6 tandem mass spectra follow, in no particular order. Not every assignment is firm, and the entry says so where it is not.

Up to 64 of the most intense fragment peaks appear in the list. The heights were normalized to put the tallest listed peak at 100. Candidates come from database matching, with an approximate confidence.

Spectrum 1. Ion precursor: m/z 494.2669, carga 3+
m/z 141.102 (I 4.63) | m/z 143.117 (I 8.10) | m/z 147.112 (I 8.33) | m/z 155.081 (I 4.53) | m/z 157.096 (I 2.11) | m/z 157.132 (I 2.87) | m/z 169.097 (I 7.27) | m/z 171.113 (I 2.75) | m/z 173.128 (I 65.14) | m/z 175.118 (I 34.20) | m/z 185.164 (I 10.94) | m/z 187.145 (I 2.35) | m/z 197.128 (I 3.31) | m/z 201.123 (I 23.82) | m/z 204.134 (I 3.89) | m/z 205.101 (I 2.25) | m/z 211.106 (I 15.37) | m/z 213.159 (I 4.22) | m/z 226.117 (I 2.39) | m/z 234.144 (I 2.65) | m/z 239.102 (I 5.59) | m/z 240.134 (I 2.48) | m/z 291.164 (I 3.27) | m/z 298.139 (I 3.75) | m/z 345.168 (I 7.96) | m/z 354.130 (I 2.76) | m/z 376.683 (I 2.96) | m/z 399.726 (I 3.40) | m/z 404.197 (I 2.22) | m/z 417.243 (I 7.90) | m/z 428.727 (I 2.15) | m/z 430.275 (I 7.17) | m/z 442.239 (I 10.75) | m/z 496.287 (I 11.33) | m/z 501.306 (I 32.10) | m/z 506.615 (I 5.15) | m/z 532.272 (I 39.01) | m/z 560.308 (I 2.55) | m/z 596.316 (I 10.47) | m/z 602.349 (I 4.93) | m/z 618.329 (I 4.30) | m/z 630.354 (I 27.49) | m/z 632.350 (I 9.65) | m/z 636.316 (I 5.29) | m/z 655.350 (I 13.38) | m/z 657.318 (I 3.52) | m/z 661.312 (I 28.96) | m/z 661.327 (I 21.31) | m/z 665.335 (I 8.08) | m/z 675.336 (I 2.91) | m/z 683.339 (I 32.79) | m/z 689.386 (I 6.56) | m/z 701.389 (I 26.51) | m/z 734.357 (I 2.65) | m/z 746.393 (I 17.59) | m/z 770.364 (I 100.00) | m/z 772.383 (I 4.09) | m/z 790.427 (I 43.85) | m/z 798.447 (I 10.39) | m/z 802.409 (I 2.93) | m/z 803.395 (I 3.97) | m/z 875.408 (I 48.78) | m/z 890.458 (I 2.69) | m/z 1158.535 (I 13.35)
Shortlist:
1. [Carbamidomethyl]-RVEPGSPAEAAALR | 70%
2. RVE[Carbamidomethyl]PGSPAEAAALR | 5%
Matched peaks, taking the likeliest candidate: y1 = 175.12, internal-PAE = 298.14, y8^2 = 399.73, y4 = 430.28, b3 = 442.24, y5 = 501.31, b5 = 596.32, y6 = 630.35, a6 = 655.35, b6-18 = 665.34, b6 = 683.34, y7 = 701.39, y8 = 798.45

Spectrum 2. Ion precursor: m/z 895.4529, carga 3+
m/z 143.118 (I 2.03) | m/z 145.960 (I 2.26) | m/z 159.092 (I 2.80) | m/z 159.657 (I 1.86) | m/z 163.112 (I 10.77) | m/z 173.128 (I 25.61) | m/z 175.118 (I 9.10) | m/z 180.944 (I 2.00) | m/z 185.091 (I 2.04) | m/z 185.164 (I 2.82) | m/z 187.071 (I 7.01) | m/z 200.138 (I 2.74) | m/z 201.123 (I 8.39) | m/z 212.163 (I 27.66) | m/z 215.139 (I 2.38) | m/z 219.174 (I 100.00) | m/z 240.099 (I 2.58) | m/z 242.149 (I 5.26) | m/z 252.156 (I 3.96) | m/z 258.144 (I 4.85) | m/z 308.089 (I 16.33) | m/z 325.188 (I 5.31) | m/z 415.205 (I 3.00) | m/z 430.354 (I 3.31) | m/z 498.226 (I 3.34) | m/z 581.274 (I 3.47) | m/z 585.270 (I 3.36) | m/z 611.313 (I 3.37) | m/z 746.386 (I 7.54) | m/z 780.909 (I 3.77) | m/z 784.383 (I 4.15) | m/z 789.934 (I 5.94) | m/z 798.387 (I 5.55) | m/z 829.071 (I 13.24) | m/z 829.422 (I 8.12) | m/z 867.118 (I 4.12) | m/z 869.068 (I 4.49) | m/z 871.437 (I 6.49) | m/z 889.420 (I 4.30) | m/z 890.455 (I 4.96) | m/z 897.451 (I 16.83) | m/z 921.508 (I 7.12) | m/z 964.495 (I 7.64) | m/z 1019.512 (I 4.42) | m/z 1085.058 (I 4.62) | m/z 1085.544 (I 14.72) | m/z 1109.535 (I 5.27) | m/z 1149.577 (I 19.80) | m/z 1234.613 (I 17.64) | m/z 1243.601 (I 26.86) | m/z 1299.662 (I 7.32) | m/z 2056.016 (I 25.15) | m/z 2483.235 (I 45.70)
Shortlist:
1. SLGEEIQESLK[Methyl]TLENQSHETLER | 25%
2. SLGEEIQESLKTLE[Methyl]NQSHETLER | 5%
3. SLGEEIQE[Methyl]SLKTLENQSHETLER | 5%
Matched peaks, taking the likeliest candidate: a2 = 173.13, y1 = 175.12, b2 = 201.12, b3 = 258.14, b5-18 = 498.23, b6-18 = 611.31, y6 = 784.38, y7 = 871.44, y16^2 = 964.50, b18^2 = 1019.51, y18^2 = 1085.06, y19^2 = 1149.58, y17 = 2056.02

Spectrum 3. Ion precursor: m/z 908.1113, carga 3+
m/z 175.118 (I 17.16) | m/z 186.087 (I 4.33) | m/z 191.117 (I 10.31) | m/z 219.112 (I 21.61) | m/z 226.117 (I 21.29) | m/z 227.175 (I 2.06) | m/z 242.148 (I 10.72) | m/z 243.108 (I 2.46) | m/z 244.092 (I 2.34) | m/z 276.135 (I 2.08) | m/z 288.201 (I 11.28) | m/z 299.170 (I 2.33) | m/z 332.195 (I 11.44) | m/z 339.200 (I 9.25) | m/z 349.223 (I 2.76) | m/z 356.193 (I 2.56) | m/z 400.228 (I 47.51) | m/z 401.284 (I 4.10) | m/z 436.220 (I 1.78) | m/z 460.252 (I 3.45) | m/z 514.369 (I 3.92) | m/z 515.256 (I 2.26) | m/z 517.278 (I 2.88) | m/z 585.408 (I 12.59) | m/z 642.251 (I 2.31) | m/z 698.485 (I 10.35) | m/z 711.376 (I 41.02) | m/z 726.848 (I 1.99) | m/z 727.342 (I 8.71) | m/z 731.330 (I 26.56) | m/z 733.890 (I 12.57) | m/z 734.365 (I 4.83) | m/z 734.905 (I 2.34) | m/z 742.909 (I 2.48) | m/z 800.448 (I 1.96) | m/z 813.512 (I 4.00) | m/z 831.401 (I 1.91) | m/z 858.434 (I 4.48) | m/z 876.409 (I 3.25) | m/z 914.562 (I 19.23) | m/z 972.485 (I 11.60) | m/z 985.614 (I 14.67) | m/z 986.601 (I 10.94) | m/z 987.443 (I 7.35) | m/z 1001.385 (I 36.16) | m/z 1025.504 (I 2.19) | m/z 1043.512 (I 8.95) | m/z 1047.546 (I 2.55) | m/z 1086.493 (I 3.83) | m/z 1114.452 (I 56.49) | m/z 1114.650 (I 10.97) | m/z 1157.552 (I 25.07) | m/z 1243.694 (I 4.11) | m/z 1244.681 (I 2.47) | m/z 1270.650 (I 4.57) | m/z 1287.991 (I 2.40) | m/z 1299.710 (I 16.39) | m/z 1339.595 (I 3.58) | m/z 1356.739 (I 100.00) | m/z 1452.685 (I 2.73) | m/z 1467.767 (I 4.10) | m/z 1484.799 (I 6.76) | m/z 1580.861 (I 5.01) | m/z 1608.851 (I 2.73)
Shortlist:
1. M[Oxidation]YS[Dehydrated]YVTEELPQLINANFPVDPQR | 25%
2. M[Oxidation]YSYVT[Dehydrated]EELPQLINANFPVDPQR | 25%
3. M[Oxidation]YSYVTE[Dehydrated]ELPQLINANFPVDPQR | 20%
4. M[Oxidation]YSYVTEE[Dehydrated]LPQLINANFPVDPQR | 20%
Matched peaks, taking the likeliest candidate: y1 = 175.12, internal-INA = 299.17, internal-LPQ = 339.20, y6^2 = 356.19, y3 = 400.23, y4 = 515.26, b5 = 642.25, y6 = 711.38, y7 = 858.43, y8 = 972.49, b8 = 1001.39, y9-18 = 1025.50, y9 = 1043.51, y10 = 1157.55, y11 = 1270.65, b11 = 1339.60, b12 = 1452.69, y14 = 1608.85

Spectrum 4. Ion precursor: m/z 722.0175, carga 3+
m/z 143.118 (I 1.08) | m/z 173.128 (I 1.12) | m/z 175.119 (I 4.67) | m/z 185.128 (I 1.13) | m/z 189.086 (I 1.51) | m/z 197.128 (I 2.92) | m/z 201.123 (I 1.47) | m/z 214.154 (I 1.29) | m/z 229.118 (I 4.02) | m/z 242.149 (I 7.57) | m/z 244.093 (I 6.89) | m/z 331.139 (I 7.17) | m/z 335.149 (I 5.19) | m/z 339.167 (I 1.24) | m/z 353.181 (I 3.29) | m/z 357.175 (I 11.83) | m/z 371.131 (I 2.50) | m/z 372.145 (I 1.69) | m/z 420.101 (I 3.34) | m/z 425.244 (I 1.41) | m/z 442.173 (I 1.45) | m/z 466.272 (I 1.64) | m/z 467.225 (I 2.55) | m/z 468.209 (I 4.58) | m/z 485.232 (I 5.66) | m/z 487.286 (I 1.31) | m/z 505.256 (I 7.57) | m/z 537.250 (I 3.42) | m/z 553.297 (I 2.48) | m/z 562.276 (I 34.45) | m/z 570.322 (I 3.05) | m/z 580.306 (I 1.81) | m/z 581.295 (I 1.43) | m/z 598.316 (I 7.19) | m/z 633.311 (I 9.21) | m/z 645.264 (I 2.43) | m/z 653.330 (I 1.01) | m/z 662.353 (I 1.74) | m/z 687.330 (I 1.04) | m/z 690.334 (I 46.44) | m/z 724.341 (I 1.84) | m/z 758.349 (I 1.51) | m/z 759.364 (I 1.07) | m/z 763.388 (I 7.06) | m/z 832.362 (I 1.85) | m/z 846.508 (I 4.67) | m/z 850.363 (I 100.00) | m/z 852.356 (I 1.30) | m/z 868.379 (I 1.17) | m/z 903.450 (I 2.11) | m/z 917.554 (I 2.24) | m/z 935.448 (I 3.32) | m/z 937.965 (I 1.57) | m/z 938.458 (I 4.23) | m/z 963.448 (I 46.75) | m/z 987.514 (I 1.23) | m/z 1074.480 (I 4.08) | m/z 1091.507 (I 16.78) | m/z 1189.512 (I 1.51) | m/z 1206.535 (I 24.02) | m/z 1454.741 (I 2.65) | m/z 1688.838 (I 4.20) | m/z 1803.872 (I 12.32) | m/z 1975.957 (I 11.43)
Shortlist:
1. TSTADYAMFK[Methyl]VGPEADKYR | 35%
Matched peaks: y1 = 175.12, b2 = 189.09, y3 = 466.27, y10-17^2 = 580.31, y4 = 581.30, y11^2 = 662.35, y13^2 = 763.39, y8 = 935.45, y16^2 = 937.97, y12 = 1454.74, y14 = 1688.84, y15 = 1803.87, y17 = 1975.96

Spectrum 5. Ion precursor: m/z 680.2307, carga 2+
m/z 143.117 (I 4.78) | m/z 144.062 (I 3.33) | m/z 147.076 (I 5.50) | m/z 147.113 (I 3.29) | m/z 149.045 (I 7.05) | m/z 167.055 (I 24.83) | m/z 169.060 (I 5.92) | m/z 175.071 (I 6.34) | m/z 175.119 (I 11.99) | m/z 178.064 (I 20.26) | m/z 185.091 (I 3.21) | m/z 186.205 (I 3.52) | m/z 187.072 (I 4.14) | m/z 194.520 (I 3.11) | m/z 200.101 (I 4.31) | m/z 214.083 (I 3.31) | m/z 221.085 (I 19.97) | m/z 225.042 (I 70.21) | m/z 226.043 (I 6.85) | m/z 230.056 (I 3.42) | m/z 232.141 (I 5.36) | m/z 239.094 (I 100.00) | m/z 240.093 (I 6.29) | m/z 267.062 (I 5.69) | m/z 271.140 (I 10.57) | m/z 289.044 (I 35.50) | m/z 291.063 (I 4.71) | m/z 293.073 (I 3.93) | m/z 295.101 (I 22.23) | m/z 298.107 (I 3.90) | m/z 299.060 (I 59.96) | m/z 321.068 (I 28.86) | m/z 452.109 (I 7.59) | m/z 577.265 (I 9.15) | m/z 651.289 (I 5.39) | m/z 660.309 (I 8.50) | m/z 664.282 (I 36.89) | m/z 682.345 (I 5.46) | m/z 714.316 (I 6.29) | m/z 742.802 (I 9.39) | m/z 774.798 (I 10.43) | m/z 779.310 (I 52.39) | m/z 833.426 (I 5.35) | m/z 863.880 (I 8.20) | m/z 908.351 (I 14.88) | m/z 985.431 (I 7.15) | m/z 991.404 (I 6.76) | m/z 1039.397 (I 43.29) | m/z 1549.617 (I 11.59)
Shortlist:
1. C[Carbamidomethyl]C[Carbamidomethyl]MEN[Deamidated]SQGC[Carbamidomethyl]GR | 99%
Elemental formula: C47H78N18O21S4
Theoretical neutral mass: 1358.4472 Da
Matched peaks: y1 = 175.12, y2 = 232.14, a2 = 293.07, b2 = 321.07, b3 = 452.11, y6 = 664.28, y7 = 779.31, y8 = 908.35, y9 = 1039.40

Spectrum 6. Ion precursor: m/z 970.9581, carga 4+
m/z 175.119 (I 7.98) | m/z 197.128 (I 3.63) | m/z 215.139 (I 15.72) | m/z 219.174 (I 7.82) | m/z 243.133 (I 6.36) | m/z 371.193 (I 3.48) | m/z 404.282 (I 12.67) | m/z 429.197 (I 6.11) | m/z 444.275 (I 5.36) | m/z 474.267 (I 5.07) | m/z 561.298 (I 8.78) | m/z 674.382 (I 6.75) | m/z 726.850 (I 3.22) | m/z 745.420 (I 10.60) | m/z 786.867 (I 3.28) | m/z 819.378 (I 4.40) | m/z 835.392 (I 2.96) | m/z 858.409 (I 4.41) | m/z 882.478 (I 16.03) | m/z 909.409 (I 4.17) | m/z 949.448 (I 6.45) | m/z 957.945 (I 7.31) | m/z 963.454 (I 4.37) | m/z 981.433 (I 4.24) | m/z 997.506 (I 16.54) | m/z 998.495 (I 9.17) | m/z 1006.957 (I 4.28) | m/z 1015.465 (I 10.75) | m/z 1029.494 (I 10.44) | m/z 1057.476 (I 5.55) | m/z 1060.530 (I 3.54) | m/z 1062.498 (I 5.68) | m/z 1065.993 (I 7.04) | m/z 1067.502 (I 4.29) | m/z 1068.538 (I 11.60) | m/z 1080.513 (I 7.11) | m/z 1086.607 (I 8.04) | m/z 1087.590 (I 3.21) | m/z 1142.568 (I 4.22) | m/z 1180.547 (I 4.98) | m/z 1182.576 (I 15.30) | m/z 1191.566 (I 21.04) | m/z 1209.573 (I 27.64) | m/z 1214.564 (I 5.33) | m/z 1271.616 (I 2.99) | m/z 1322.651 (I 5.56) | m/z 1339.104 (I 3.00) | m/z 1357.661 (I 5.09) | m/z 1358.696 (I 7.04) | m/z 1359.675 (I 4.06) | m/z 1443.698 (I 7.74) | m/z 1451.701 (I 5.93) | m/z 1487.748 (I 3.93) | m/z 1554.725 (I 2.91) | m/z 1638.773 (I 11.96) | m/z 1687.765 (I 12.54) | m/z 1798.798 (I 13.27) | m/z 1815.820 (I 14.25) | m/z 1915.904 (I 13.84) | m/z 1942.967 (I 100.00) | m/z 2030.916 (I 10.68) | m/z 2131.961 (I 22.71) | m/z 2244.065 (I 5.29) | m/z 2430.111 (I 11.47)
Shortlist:
1. EIGEATEHLTQLEADLTDVQDENFNAN[Deamidated]HALSGLER | 99%
Elemental formula: C163H254N46O64
Theoretical neutral mass: 3879.8035 Da
Matched peaks: y1 = 175.12, a2 = 215.14, b2 = 243.13, internal-QLE = 371.19, b4 = 429.20, y4 = 474.27, y5 = 561.30, y6 = 674.38, y7 = 745.42, y14^2 = 786.87, b15^2 = 819.38, y8 = 882.48, y17^2 = 957.95, y9 = 997.51, y18-17^2 = 1006.96, y18^2 = 1015.47, y19-17^2 = 1057.48, y19^2 = 1065.99, y10 = 1068.54, y11 = 1182.58, b11-18 = 1191.57, b11 = 1209.57, b12 = 1322.65, y13 = 1443.70, b13 = 1451.70, y14-18 = 1554.73, y15 = 1687.77, y16-17 = 1798.80, y16 = 1815.82, y20 = 2244.07, y22 = 2430.11

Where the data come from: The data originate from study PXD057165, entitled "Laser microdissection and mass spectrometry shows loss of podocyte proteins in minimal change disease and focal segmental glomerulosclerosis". The sample was taken from Homo sapiens. Cleaved with trypsin. Instrument = Q Exactive.